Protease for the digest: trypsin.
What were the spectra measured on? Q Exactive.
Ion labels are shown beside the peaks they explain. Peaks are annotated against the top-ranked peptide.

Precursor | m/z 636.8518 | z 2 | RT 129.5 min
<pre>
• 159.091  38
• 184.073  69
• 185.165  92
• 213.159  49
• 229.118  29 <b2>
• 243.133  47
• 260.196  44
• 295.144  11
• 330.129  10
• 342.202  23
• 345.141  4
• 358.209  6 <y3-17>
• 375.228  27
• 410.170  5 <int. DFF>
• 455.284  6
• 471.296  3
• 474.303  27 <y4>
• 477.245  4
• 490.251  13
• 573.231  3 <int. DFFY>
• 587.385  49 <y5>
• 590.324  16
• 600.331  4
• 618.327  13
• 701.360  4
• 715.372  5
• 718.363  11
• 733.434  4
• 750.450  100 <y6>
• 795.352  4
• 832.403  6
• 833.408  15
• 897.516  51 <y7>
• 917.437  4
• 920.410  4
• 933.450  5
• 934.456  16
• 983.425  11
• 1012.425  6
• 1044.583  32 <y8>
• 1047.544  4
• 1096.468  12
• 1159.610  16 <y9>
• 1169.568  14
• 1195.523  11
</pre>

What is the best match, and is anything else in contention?
LDFFYLVISR
Estimated confidence: 99%

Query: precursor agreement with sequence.
The computed m/z is 636.8530; the error is therefore -1.9 ppm.

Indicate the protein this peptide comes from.
Alpha-2-macroglobulin (LOC106580937, A0ABM3DLD8), residues 494 to 503 (shared; other genes: 1).

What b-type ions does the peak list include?
b2.

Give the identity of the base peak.
Ion y6 is the peak at m/z 750.450: the last 6 residues (YLVISR), charge 1+.